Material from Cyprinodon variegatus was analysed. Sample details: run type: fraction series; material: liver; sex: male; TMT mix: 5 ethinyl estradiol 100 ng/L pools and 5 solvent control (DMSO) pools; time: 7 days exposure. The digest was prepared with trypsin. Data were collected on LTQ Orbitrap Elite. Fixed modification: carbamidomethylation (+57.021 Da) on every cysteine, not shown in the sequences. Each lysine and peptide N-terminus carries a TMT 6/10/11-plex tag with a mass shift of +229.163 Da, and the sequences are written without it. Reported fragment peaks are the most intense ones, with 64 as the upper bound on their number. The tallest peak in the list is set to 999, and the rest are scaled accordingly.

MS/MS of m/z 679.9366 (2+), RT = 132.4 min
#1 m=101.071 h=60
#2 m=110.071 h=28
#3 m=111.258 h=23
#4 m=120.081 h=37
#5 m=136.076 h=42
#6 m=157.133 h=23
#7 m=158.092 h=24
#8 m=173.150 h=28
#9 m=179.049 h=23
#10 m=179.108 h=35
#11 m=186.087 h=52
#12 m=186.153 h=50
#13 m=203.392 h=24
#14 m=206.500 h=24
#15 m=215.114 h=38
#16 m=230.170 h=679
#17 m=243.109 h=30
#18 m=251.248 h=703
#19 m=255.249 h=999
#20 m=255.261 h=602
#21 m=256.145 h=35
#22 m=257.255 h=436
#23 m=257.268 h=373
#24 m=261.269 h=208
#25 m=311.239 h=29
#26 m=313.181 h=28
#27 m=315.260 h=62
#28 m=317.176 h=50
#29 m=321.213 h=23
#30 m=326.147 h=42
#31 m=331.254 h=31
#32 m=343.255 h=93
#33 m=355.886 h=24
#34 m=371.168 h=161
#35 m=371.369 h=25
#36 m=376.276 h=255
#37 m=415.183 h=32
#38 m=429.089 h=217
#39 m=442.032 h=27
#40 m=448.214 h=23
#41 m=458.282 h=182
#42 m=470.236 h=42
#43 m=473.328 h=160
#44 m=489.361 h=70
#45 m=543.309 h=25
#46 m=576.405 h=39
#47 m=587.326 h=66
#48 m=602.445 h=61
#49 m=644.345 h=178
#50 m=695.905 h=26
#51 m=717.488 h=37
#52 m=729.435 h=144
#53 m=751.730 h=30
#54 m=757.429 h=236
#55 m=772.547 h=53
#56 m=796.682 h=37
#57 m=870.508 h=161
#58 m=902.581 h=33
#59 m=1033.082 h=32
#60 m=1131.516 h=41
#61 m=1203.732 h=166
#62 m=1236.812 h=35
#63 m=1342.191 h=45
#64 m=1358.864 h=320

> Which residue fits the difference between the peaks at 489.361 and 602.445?
For a gap of 113.084, the match is leucine or isoleucine (L/I), with residue mass 113.084.

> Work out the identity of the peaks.
* 376.276 = y1+ +K
* 489.361 = y2+ +L
* 602.445 = y3+ +L
* 772.547 = y5+ +GI
* 343.255 = b1+ +L
* 458.282 = b2+ +D
* 587.326 = b3+ +E
* 644.345 = b4+ +G
* 757.429 = b5+ +I
* 870.508 = b6+ +L
* 315.260 = a1+
* 729.435 = a5+
* 1358.864 = p+
* 230.170 = cleaved tag

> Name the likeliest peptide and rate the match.
LDEGILLK
Confidence: confident, 98%

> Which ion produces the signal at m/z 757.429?
What appears at m/z 757.429 is b5+, namely the first 5 residues (LDEGI), charge 1+.

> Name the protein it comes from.
Hexokinase-2 (A0A3Q2DMI9), residues 605 to 612 (shared; other genes: 3).

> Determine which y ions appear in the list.
y1, y2, y3 and y5.